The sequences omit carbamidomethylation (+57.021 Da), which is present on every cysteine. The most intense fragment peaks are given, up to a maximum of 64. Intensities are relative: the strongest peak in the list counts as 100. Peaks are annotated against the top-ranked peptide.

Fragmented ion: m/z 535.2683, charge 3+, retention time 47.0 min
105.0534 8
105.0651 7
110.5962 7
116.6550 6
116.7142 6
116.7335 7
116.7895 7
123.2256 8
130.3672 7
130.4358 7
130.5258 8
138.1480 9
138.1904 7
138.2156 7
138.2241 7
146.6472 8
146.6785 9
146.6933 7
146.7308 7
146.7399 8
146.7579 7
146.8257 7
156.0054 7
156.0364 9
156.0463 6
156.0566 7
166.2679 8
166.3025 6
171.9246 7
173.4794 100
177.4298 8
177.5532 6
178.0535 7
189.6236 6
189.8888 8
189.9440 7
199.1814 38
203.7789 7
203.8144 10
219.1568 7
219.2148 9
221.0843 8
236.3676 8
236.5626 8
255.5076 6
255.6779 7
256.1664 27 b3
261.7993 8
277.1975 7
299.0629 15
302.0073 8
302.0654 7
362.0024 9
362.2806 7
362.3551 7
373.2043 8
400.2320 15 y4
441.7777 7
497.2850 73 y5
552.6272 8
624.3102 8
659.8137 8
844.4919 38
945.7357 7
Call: AALIYGQM[Oxidation]NEPPGAR
ID confidence: possible, 60%
Close rivals: -

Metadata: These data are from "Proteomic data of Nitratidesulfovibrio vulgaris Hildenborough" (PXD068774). The sample under study is from Nitratidesulfovibrio vulgaris str. Hildenborough. Conditions of this sample: strain: Hildenborough DSM 644; material: whole cell pellet; treatment: no sulfamethoxazole; dose: 0 µM; medium: hydrogen, acetate, sulfate; time: day 31, late stationary phase; extract: tryptic digest of crude extract. The proteins were cleaved with trypsin. Instrument: Orbitrap Fusion (fragmentation by HCD).